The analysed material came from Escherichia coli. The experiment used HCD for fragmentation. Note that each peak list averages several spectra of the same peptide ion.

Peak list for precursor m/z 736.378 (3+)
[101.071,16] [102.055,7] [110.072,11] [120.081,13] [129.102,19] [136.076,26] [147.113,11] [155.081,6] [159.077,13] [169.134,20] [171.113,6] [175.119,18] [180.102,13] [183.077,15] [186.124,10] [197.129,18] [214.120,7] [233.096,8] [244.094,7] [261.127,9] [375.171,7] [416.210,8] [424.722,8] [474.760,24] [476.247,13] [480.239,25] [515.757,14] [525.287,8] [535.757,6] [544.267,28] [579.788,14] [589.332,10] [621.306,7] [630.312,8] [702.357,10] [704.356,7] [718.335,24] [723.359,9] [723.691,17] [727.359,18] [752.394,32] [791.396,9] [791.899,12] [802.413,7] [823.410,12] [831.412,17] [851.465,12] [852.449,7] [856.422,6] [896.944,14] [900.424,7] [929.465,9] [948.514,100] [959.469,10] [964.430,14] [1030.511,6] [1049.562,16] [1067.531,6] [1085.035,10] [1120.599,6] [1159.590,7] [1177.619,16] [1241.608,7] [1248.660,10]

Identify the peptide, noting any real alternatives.
SN(deam)HHGALLQAGATPVYLETAR (confidence 0.99)

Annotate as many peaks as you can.
101.071 imm. Q | 102.055 imm. E | 110.072 imm. H | 136.076 imm. Y | 169.134 PV-CO internal | 175.119 y1 | 197.129 PV internal | 416.210 b8++ | 474.760 y8++ | 476.247 y4 | 480.239 b9++ | 515.757 b10++ | 525.287 y9++ | 535.757 b11-NH3++ | 544.267 b11++ | 579.788 b12++ | 589.332 y5 | 621.306 b13-H2O++ | 630.312 b13++ | 718.335 b7 | 752.394 y6 | 831.412 b8 | 851.465 y7 | 948.514 y8 | 959.469 b9 | 1030.511 b10 | 1049.562 y9 | 1120.599 y10 | 1177.619 y11 | 1241.608 b13-H2O | 1248.660 y12